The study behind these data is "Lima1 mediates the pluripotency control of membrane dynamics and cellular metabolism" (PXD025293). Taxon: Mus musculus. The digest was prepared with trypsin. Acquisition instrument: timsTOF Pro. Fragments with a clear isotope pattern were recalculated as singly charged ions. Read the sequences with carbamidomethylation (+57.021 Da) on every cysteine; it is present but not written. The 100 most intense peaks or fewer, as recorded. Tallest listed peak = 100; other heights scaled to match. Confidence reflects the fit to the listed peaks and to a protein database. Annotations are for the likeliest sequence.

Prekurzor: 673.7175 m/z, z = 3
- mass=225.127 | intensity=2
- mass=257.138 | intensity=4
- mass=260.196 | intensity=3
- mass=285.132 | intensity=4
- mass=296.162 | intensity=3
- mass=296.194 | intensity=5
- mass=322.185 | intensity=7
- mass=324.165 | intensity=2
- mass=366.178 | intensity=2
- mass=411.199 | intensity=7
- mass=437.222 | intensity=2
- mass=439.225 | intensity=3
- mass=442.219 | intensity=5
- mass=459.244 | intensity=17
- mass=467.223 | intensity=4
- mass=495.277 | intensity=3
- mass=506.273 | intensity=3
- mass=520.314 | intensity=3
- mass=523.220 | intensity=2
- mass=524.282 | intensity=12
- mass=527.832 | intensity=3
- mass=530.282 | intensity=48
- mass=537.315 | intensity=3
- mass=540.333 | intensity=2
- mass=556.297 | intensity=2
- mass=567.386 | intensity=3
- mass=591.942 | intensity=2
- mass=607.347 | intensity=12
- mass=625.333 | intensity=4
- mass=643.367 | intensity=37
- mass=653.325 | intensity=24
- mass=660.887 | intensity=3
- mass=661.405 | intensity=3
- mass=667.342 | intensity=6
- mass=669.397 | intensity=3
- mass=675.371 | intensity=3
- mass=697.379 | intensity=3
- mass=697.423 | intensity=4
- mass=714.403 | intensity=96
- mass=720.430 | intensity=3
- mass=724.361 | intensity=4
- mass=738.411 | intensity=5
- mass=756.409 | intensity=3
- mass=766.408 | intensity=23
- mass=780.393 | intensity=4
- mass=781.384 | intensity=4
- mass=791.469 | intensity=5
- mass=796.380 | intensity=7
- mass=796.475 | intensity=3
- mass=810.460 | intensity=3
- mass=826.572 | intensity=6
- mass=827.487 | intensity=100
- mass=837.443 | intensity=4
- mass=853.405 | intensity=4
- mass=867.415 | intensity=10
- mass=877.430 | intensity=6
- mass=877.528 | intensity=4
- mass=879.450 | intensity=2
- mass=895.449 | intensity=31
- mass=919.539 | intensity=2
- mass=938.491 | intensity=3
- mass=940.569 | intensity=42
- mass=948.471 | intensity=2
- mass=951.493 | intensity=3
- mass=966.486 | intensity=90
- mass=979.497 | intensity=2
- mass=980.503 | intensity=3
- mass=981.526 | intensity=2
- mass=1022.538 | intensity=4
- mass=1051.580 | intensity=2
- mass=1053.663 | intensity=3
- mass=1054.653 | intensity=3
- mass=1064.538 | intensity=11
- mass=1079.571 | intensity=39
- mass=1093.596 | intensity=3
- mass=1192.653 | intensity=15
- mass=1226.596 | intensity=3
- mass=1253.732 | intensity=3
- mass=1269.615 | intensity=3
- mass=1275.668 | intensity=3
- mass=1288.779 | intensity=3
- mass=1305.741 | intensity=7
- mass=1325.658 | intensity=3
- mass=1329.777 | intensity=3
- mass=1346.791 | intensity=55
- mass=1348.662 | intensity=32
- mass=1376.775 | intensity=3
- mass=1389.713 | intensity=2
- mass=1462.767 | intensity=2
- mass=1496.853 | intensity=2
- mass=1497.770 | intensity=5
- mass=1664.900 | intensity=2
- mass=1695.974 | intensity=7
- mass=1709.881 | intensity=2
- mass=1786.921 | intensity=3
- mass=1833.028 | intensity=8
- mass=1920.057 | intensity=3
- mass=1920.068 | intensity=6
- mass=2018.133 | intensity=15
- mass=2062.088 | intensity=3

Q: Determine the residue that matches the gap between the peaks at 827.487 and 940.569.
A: The residue matching the gap of 113.082 is leucine or isoleucine (L/I), residue mass 113.084.

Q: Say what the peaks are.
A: 257.138: internal-HF-CO, 285.132: internal-HF, 322.185: y2, 324.165: b3, 411.199: b4, 439.225: b8-H2O^2+, 442.219: y3-NH3, 459.244: y3, 467.223: internal-HSLE, 506.273: b5-H2O, 524.282: b5, 530.282: y4, 643.367: y5, 653.325: b6, 697.379: y6-NH3, 714.403: y6, 738.411: a7, 766.408: b7, 810.460: y7-NH3, 827.487: y7, 895.449: b8, 938.491: a9, 940.569: y8, 948.471: b9-H2O, 966.486: b9, 1051.580: a10, 1053.663: y9, 1079.571: b10, 1192.653: b11, 1253.732: y11, 1305.741: b12, 1376.775: b13, 1695.974: y15, 1833.028: y16, 1920.068: y17

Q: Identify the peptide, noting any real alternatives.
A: VSHSLELEAILLALAHFR (near certain, 99%)